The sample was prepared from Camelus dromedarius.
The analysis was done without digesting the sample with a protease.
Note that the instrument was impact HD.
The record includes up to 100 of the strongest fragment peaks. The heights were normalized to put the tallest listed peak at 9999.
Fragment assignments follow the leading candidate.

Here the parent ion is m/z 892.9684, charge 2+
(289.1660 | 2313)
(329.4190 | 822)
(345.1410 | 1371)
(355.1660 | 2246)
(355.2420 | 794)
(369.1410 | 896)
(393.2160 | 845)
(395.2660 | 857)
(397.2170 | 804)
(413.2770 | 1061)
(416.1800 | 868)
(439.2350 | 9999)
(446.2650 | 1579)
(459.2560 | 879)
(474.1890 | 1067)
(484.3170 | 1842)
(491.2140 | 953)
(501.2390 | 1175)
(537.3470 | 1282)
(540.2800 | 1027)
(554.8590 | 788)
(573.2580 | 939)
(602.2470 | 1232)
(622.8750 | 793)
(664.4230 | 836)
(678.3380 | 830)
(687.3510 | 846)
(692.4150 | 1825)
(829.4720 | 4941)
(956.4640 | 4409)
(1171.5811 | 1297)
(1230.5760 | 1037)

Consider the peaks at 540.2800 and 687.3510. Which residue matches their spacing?
They sit 147.0710 apart, and that matches phenylalanine (F) (residue mass 147.0684).

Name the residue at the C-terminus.
Histidine (H)

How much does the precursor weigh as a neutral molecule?
Take the m/z, subtract 1.00728, multiply what remains by 2, and you get 1783.922 Da.

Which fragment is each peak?
439.2350 (y4) | 540.2800 (y5 +T) | 687.3510 (y6 +F) | 956.4640 (y9 +PGD) | 1230.5760 (y11 +HH) | 413.2770 (b4) | 484.3170 (b5 +A) | 692.4150 (b7 +AH) | 829.4720 (b8 +H) | 395.2660 (b4-H2O) | 537.3470 (b6-H2O) | 664.4230 (a7)

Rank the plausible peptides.
#1 LVTVAAHHPGDFTPSVH - secure